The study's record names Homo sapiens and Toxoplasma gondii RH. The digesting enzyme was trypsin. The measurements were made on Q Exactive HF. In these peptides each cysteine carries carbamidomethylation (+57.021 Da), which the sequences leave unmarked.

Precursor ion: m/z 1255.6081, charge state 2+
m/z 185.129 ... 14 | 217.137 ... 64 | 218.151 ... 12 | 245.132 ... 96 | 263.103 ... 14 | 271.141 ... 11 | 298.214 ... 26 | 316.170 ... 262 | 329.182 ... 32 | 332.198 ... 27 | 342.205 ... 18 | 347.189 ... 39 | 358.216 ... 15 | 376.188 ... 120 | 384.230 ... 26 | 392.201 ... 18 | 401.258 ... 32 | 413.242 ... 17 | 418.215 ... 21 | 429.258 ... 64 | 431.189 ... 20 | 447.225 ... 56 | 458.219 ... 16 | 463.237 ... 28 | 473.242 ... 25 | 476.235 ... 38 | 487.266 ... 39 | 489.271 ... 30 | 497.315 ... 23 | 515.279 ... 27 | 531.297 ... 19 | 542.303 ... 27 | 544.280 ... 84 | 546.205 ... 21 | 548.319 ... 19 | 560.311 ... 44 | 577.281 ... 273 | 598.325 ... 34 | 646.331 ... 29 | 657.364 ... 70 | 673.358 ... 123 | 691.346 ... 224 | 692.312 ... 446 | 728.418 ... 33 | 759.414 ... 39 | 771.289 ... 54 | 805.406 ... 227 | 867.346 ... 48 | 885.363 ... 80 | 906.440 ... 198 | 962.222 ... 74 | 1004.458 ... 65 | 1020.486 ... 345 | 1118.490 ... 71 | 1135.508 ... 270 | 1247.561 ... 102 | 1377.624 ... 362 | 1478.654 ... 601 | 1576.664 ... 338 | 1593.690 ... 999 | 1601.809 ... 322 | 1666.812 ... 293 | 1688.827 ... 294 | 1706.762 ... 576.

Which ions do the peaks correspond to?
218.151	y2 +AK
347.189	y3 +E
476.235	y4 +E
577.281	y5 +T
692.312	y6 +D
805.406	y7 +I
906.440	y8 +T
1020.486	y9 +N
1135.508	y10 +D
1377.624	y12 +NQ
1478.654	y13 +T
1593.690	y14 +D
1706.762	y15 +I
245.132	b2 +ML
316.170	b3 +A
429.258	b4 +L
691.346	b6 +FD
329.182	y3-18
458.219	y4-18
1118.490	y10-17
1576.664	y14-17
217.137	a2
401.258	a4
185.129	internal-LA
263.103	internal-FD
298.214	internal-LAL
332.198	internal-ALF
342.205	internal-DLI
376.188	internal-LFD
447.225	internal-ALFD
489.271	internal-LFDL

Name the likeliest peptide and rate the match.
MLALFDLIDTNQDNTIDTEEAK (95%)